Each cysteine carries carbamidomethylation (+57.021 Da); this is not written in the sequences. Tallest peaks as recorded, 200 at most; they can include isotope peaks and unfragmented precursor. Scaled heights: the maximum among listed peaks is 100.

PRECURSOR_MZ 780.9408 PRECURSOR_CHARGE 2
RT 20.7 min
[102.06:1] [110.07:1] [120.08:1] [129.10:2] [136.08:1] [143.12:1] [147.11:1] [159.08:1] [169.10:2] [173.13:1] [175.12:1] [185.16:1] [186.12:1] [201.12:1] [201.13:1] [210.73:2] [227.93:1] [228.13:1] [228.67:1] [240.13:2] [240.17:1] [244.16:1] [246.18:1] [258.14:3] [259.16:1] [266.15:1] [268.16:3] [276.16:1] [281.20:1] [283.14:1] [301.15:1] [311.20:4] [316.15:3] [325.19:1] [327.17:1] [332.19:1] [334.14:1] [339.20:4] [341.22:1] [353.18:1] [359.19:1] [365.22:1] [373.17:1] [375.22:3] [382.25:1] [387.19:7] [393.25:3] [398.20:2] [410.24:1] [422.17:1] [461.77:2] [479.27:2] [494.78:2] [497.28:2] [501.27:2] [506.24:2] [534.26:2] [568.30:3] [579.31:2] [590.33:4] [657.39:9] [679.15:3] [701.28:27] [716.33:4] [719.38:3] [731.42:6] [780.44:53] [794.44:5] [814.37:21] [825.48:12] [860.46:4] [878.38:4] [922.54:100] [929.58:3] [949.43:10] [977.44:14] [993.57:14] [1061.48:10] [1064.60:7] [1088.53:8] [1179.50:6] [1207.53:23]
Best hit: SAAPAVAAPPAPAGVVSK
How sure: 90%
Calculated mass: 1559.8671 Da | Mass error: -0.1 ppm | Share of listed intensity explained: 40% | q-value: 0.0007 | From protein: Peptidase M16C associated domain-containing protein (CHLRE_01g020918v5, A0A2K3E651) | Location: 73-90 | Organism: Chlamydomonas reinhardtii | Neutral mass: 1559.867 Da | Specificity: one end was not made by the enzyme
Peak annotations:
  129.10 y1-H2O+
  147.11 y1+
  159.08 b2+
  169.10 internal AP
  228.13 internal AGV
  240.13 internal AAP
  266.15 internal APP
  268.16 internal PAV
  325.19 internal PAGV
  327.17 b4+
  339.20 internal APAV
  398.20 b5+
  410.24 internal PAVAA
  461.77 y10++
  479.27 b6-H2O+
  497.28 b6+
  568.30 b7+
  657.39 y7+
  825.48 y9+
  922.54 y10+
  993.57 y11+
  1064.60 y12+

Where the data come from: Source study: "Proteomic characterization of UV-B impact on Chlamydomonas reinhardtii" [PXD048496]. Derived from Chlamydomonas reinhardtii. Recorded for this sample: material: cells, membrane-enriched pellet; treatment: UV-B; time: 16 h; medium: High Salt Medium. Protein digestion was performed with trypsin. The instrument was Q Exactive HF.